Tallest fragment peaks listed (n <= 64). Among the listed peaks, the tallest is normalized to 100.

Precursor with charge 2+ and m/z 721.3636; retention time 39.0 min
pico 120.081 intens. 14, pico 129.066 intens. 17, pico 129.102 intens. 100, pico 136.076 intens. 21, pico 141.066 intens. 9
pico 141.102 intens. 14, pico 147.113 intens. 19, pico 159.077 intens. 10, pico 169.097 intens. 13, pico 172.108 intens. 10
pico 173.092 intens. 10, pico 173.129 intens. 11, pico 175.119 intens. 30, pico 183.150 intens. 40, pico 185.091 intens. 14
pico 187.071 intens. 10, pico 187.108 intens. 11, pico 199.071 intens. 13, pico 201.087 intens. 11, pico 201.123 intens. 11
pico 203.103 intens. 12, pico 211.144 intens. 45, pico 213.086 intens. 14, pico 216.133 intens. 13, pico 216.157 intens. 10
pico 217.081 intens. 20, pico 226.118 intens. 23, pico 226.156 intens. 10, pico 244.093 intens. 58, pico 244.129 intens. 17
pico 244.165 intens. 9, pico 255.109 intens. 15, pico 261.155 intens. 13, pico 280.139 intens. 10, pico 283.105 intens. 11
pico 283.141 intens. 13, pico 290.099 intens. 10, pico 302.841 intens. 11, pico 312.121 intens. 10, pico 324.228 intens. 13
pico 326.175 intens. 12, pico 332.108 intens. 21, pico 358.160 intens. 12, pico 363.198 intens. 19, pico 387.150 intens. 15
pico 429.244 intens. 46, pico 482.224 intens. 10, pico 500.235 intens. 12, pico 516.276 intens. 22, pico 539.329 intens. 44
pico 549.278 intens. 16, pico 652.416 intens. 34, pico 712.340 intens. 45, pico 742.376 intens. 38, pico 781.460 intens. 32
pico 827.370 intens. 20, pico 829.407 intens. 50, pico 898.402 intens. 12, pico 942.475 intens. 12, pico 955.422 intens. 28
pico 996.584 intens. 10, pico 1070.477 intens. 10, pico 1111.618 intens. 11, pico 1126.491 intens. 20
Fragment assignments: 147.11 y1 +K; 261.16 y2 +N; 429.24 y4 +PA; 516.28 y5 +S; 742.38 y7 +PE; 829.41 y8 +S; 290.10 b3 +SSD; 387.15 b4 +P; 500.24 b5 +L; 129.10 y1-H2O; 244.13 y2-NH3; 482.22 b5-H2O; 283.14 int PAN; 324.23 int PLI
Proposed peptide: SSDPLISPESPANK (confidence 99%)
Formula: C61H100N16O24 | Matched intensity: 29% | Backbone bonds with an ion: 9 of 13 | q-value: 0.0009

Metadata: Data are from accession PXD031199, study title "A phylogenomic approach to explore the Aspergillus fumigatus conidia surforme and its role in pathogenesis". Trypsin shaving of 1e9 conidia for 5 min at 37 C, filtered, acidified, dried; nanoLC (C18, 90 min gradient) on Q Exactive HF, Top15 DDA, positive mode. The sample: material: conidial surface peptides (trypsin shaving); medium: potato dextrose agar. The protease here was trypsin. Data acquired on Q Exactive HF.